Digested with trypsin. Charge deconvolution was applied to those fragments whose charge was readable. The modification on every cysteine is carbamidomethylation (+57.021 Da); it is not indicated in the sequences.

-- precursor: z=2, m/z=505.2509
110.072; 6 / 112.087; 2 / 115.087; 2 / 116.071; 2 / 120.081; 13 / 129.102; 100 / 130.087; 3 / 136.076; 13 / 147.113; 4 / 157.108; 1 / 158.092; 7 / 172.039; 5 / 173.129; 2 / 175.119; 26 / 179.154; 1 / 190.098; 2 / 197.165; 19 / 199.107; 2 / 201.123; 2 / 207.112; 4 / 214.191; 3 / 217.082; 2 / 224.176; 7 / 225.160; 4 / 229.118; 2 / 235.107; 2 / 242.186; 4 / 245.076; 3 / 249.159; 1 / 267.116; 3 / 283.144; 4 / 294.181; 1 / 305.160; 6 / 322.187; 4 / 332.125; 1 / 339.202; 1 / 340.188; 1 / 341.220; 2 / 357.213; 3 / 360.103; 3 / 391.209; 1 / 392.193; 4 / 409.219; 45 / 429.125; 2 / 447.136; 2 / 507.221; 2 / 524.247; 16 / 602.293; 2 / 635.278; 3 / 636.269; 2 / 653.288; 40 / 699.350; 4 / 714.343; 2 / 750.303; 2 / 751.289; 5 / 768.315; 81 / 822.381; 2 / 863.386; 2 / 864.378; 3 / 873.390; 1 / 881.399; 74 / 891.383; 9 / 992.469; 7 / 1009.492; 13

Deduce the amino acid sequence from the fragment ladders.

The precursor is at m/z 505.2509, its charge is 2+, and its neutral mass is 1008.487 Da.

y ions read from the C-terminal end; the starting point is water plus a proton (19.018):
y1 175.119: +156.101 = R
y2 322.187: +147.068 = F
y3 409.219: +87.032 = S
y4 524.247: +115.028 = D
y5 653.288: +129.041 = E
y6 768.315: +115.027 = D
y7 881.399: +113.084 = L/I
MH+ exceeds the last y ion by 128.10, corresponding to K

b ladder (N-terminus first), start = proton (1.007):
b2 242.186: +241.179 = a gap that could be K + L/I
b3 357.213: +115.027 = D

The matching peptide is KLDEDSFR; 1008.488 Da is its calculated mass. The mass differences alone cannot distinguish L from I.

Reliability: 99%
Peak identities: 112.09 imm R-NH3 | 120.08 imm F | 157.11 y1-H2O | 158.09 y1-NH3 | 175.12 y1 | 201.12 LD-CO internal | 207.11 SF-CO internal | 214.19 a2 | 217.08 DE-CO internal | 224.18 b2-H2O | 225.16 b2-NH3 | 229.12 LD internal | 235.11 SF internal | 242.19 b2 | 245.08 DE internal | 305.16 y2-NH3 | 322.19 y2 | 339.20 b3-H2O | 340.19 b3-NH3 | 357.21 b3 | 360.10 DED internal | 391.21 y3-H2O | 392.19 y3-NH3 | 409.22 y3 | 447.14 DEDS internal | 507.22 y4-NH3 | 524.25 y4 | 635.28 y5-H2O | 653.29 y5 | 750.30 y6-H2O | 751.29 y6-NH3 | 768.32 y6 | 863.39 y7-H2O | 864.38 y7-NH3 | 881.40 y7 | 1009.49 precursor